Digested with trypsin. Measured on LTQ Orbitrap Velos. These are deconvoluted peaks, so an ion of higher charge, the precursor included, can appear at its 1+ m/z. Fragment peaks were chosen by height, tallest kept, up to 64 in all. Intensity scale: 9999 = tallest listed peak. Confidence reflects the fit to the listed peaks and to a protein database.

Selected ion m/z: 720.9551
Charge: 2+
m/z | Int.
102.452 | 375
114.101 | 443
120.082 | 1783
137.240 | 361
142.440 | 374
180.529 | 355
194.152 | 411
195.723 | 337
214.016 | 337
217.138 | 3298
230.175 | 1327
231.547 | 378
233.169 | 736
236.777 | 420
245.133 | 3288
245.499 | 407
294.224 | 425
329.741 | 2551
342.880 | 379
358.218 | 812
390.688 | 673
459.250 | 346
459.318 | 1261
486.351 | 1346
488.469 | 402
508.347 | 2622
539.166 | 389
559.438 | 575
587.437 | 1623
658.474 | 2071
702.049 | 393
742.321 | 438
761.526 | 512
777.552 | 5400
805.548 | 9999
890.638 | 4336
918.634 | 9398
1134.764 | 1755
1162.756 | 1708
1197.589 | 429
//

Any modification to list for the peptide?
Yes, record a TMT 6/10/11-plex tag on the N-terminus and a TMT 6/10/11-plex tag on K1.

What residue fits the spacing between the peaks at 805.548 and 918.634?
Observed 113.086, residue mass 113.084, matched to leucine or isoleucine (L/I).

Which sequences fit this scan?
(tmt)-K(tmt)AFLPFLF
Probability correct: 98%

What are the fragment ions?
587.44,b1
658.47,b2
805.55,b3
918.63,b4
508.35,b5++
1162.76,b6
559.44,a1
777.55,a3
890.64,a4
1134.76,a6
217.14,PF-CO internal
245.13,PF internal
358.22,FLP internal
120.08,immonium F
230.18,intact tag